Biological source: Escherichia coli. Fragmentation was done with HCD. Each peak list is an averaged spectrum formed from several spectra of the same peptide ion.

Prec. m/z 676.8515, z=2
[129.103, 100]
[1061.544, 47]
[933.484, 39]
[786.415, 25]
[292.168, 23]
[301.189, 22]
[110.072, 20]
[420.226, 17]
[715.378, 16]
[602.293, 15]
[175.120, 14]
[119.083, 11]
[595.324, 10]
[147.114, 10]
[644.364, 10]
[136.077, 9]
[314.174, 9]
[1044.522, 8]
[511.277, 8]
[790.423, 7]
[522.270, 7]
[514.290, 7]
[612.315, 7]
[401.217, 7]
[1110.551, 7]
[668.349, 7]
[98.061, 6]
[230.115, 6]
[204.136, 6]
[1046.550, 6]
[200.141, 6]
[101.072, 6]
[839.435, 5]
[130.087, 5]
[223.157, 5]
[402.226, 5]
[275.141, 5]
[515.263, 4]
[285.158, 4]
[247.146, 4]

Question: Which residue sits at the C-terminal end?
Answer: R, arginine.

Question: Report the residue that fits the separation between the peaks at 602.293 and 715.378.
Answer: Spacing 113.085 -> leucine or isoleucine (L/I), residue mass 113.084.

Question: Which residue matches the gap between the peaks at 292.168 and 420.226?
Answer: Gap: 128.058 | Match: glutamine (Q) | Residue mass: 128.059

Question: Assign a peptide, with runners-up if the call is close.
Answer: YKQFALSNPER
Estimated confidence: confident

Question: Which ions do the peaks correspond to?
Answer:
| m/z | ion |
|---|---|
| 101.072 | immonium Q |
| 136.077 | immonium Y |
| 175.120 | y1 |
| 275.141 | b2-NH3 |
| 292.168 | b2 |
| 401.217 | y3 |
| 420.226 | b3 |
| 515.263 | y4 |
| 522.270 | y9-H2O 2+ |
| 595.324 | y10 2+ |
| 602.293 | y5 |
| 668.349 | precursor-NH3 2+ |
| 715.378 | y6 |
| 786.415 | y7 |
| 933.484 | y8 |
| 1044.522 | y9-NH3 |
| 1061.544 | y9 |

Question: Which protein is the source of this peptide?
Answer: N-acetylmuramoyl-L-alanine amidase AmiC (amiC, P63883), residues 60 to 70.

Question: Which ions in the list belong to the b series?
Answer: b2 and b3.

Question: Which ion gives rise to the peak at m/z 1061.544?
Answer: m/z 1061.544 corresponds to y9, i.e. the last 9 residues (QFALSNPER), charge 1+.

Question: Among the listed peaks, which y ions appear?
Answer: y1, y3, y4, y5, y6, y7, y8, y9 and y10.